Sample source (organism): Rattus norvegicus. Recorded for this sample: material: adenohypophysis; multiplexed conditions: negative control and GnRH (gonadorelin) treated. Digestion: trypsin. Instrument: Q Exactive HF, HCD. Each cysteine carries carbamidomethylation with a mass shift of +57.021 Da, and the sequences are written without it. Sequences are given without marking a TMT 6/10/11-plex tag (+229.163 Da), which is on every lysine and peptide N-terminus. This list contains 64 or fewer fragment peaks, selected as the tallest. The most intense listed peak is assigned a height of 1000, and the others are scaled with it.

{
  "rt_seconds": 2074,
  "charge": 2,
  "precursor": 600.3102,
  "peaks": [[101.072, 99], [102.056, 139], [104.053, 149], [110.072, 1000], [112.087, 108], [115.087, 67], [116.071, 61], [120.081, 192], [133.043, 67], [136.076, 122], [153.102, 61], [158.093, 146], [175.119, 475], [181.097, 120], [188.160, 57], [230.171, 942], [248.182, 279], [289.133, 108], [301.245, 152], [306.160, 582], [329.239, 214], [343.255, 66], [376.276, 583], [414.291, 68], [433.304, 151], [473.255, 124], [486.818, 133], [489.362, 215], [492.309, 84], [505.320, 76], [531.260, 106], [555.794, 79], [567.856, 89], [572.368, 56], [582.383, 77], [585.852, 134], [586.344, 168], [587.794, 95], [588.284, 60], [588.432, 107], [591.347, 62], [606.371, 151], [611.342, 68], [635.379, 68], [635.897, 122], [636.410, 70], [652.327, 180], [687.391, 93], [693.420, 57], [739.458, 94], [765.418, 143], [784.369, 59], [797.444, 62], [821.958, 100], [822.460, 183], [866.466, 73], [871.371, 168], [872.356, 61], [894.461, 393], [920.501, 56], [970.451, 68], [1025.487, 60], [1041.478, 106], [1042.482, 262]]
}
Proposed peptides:
#1 VYCLEMR [secure, 99%]
Elemental formula: C49[13C]4H87N12[15N]O14S2; Error: +1.4 ppm; Explained intensity: 40%; Bond coverage: 5 of 6; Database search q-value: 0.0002; From protein: Mitofusin-2 (Mfn2, Q8R500); Residues: 388-394; Protein's organism: Rattus norvegicus; Precursor neutral mass: 1198.606 Da; Order taken from the database: Y2-C3
Fragment ions:
y1: 175.119
y2: 306.160
b1: 329.239
b3: 652.327
b4: 765.418
b5: 894.461
y1-NH3: 158.093
y2-NH3: 289.133
y4-NH3: 531.260
a1: 301.245
a5: 866.466
E immonium: 102.056
M immonium: 104.053
R-NH3 immonium: 112.087
C(cam) immonium: 133.043
Y immonium: 136.076
whole tag: 230.171